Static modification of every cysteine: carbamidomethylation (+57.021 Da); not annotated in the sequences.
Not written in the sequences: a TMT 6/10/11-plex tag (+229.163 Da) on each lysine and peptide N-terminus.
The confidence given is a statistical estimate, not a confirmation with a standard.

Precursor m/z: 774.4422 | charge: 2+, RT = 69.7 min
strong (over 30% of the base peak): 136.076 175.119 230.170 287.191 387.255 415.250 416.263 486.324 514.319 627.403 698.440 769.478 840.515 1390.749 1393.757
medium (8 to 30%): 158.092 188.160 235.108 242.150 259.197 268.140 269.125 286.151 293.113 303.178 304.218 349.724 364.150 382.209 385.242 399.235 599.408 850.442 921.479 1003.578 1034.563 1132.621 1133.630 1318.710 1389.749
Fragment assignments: 175.119 is y1 | 303.178 is y2 | 416.263 is y3 | 850.442 is y7 | 921.479 is y8 | 1034.563 is y9 | 1133.630 is y10 | 287.191 is b1 | 415.250 is b2 | 514.319 is b3 | 627.403 is b4 | 698.440 is b5 | 769.478 is b6 | 840.515 is b7 | 1003.578 is b8 | 1132.621 is b9 | 158.092 is y1-NH3 | 286.151 is y2-NH3 | 399.235 is y3-NH3 | 259.197 is a1 | 387.255 is a2 | 486.324 is a3 | 599.408 is a4 | 235.108 is internal AY | 242.150 is internal LQ | 293.113 is internal YE | 364.150 is internal AYE | 136.076 is Y immonium | 230.170 is cleaved tag
Putative peptide: GQVLAAAYELQR 99%
Mods: only the fixed ones
Monoisotopic mass: 1546.8670 Da
Precursor error: +1.8 ppm
Matched intensity: 83%
Protein: Spectrin beta chain (Sptbn2, Q68FG2)
Species: Mus musculus
Neutral mass: 1546.870 Da
Order taken from the database: none

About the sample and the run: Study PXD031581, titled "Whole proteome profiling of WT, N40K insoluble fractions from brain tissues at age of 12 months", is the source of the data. Species sampled: Mus musculus. Experimental condition: run type: fraction series; material: hippocampus; time: 12 months of age; extract: RIPA-insoluble fraction (8 M urea, 2% SDS); tmt mix: wild type and N40K transgenic; fraction: 15. Cleavage enzyme: trypsin. Instrument and fragmentation method: Q Exactive HF, HCD.